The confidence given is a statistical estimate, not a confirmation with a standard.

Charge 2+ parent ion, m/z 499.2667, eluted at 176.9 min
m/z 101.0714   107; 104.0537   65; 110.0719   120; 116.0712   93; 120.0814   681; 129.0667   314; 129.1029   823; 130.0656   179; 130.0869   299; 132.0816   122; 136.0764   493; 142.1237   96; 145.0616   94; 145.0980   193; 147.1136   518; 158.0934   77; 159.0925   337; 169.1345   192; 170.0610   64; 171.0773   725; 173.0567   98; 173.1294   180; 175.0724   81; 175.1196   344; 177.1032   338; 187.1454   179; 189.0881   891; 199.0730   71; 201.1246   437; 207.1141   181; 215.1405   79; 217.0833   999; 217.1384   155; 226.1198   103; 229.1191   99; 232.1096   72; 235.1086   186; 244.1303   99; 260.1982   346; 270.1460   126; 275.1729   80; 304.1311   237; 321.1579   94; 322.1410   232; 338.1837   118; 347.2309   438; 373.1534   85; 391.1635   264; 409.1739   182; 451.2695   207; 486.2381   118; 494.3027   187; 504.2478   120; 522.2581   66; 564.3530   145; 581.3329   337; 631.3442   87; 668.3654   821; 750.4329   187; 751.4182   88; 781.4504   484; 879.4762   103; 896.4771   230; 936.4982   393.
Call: TDLSSFSLK, probability 0.99
Molecular formula: C44H72N10O16
Calculated monoisotopic mass: 996.5128 Da
Precursor error: +6.1 ppm
Intensity explained: 49%
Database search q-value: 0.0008
Order not fixed by the main ion series: none
Interpreted peaks:
120.08,imm(F)
129.10,y(1)-18
130.09,y(1)-17
147.11,y(1)
189.09,a(2)
199.07,b(2)-18
217.08,b(2)
260.20,y(2)
304.13,int(SSF-18)
322.14,int(SSF)
347.23,y(3)
409.17,int(SSFS)
494.30,y(4)
581.33,y(5)
668.37,y(6)
781.45,y(7)
896.48,y(8)
Another precursor seems to contribute: LTTDKGEWLLYR [z=3] - y(1) 175.12, b(2) 215.14, y(2) 338.18, y(3) 451.27, y(4) 564.35, y(5) 750.43, y(6) 879.48, y(7) 936.50

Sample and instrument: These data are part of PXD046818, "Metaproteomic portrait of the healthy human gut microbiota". Re-analysis of ten public label-free fecal metaproteomics datasets from healthy adults across several countries, aiming to define core and variable gut microbial functions and taxon contributions to metabolic pathways. Results are rank-based or averaged across datasets because preparation and analytical methods differ. Experimental condition: organism: human gut metagenome; material: feces; clinical group: healthy. Peptides were produced with trypsin as the protease. MS2 spectra: HCD, acquired on orbitrap.